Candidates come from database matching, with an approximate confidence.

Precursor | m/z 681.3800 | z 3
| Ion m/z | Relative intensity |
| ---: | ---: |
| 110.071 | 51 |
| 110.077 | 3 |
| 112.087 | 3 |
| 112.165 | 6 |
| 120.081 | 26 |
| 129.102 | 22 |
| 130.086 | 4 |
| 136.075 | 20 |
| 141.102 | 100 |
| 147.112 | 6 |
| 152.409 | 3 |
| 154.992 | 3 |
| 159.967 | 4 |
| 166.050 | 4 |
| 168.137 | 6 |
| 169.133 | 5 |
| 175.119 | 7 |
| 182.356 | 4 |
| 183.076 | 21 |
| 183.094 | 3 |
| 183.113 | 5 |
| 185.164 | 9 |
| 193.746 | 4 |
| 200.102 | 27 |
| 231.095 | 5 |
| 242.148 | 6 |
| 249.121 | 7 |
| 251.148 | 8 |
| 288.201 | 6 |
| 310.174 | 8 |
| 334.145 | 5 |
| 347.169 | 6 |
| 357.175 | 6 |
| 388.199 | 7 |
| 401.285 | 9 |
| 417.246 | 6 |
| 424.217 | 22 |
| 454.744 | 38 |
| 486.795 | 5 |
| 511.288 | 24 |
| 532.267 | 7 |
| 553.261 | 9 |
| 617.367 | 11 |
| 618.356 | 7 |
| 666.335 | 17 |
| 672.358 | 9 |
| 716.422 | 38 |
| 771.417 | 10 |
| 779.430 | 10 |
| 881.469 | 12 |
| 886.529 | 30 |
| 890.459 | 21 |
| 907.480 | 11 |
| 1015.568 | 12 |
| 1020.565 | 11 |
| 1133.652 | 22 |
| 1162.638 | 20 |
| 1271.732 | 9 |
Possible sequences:
* (ac)-VITESTVHLIQLLENYK: fairly high
Explained intensity: 31%
Bonds covered: 9 of 16
Observed mass: 2041.118 Da
Residues the ladder does not order: V1-H8
Annotated peaks: [(147.112, "y1"), (310.174, "y2"), (424.217, "y3"), (553.261, "y4"), (666.335, "y5"), (779.430, "y6"), (907.480, "y7"), (1020.565, "y8"), (1133.652, "y9"), (129.102, "y1-H2O"), (130.086, "y1-NH3"), (890.459, "y7-NH3"), (357.175, "int. LEN"), (110.071, "imm. H"), (136.075, "imm. Y")]

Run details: Origin (species): Homo sapiens. Enzymatic digestion was performed using trypsin. Fragmentation technique: HCD.